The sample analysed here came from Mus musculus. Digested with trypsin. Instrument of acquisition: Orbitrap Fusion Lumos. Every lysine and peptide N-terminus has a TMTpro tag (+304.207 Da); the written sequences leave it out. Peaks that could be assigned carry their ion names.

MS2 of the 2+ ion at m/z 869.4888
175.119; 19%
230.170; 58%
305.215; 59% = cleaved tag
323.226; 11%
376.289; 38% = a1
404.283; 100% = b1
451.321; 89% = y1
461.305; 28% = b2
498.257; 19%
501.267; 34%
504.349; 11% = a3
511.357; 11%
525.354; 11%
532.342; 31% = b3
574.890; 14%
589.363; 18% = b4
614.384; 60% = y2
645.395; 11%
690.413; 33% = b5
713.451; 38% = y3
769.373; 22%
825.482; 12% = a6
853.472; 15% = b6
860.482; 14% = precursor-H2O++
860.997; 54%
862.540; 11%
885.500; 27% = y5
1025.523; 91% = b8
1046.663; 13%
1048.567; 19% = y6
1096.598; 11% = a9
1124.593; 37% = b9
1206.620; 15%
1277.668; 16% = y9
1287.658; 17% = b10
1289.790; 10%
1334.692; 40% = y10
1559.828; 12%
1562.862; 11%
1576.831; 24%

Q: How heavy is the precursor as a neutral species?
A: Multiplying (m/z − 1.00728) by 2 gives a neutral mass of 1736.963 Da.

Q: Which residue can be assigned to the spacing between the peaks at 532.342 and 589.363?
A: The distance between the peaks is 57.021, which fits the residue mass of glycine (G), 57.021.

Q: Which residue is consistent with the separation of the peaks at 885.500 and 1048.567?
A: The gap amounts to 163.067; the matching residue is tyrosine (Y) at residue mass 163.063.

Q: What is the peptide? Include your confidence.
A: VGAGTYGDVYK - 0.99

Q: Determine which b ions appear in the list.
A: b1, b2, b3, b4, b5, b6, b8, b9 and b10.